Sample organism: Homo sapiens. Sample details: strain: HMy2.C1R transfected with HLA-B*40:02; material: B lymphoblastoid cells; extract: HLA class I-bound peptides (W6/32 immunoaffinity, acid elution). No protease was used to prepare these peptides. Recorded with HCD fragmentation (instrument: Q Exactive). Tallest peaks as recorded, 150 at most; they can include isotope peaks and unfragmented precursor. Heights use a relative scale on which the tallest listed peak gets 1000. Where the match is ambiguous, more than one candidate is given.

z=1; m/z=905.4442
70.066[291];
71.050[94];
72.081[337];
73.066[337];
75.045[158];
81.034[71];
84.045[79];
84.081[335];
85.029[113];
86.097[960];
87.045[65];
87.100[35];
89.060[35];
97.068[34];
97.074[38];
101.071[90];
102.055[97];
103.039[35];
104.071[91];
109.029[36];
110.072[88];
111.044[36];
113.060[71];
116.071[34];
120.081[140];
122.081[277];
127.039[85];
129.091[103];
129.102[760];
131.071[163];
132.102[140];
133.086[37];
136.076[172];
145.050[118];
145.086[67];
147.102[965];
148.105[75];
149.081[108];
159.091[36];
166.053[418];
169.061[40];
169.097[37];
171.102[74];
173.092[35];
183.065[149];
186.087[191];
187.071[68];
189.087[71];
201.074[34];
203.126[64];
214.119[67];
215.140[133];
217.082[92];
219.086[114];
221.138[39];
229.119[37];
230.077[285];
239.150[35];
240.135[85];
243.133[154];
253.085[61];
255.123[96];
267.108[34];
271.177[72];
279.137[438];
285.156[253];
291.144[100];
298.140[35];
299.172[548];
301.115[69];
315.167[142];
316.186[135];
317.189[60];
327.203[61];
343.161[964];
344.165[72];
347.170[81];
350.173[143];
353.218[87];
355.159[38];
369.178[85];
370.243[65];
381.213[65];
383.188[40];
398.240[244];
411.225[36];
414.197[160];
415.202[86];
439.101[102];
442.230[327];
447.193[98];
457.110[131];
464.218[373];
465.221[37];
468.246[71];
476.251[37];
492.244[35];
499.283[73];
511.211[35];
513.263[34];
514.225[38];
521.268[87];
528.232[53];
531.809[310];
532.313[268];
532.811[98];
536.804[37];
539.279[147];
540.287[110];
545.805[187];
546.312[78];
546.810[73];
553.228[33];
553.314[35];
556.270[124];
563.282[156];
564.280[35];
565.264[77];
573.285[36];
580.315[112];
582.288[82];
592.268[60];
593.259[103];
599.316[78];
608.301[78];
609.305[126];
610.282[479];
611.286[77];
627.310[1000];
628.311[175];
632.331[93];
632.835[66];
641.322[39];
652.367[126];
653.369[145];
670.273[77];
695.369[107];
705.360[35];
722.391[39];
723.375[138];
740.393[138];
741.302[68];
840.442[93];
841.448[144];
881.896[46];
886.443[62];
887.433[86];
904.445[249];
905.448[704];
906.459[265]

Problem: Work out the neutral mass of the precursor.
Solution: 904.437 Da, calculated as (m/z − 1.00728) × 1.

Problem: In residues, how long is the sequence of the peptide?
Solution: Residues: 8.

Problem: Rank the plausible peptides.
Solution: NDIVNAIM[+15.9949]
Conf.: 99%
Close rivals: nothing close

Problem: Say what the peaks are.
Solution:
- 166.05: y1
- 279.14: y2
- 350.17: y3
- 464.22: y4
- 563.28: y5
- 230.08: b2
- 343.16: b3
- 442.23: b4
- 556.27: b5
- 627.31: b6
- 740.39: b7
- 102.06: y1-CH4SO
- 215.14: y2-CH4SO
- 447.19: y4-NH3
- 609.31: b6-H2O
- 610.28: b6-NH3
- 315.17: a3
- 599.32: a6
- 887.43: precursor-H2O
- 285.16: int(VNA)
- 299.17: int(NAI)
- 327.20: int(IVN)
- 398.24: int(IVNA)
- 72.08: immonium V
- 86.10: immonium L/I
- 87.10: immonium L/I+i
- 344.17: b3+i
- 465.22: y4+i
- 611.29: b6-NH3+i
- 628.31: b6+i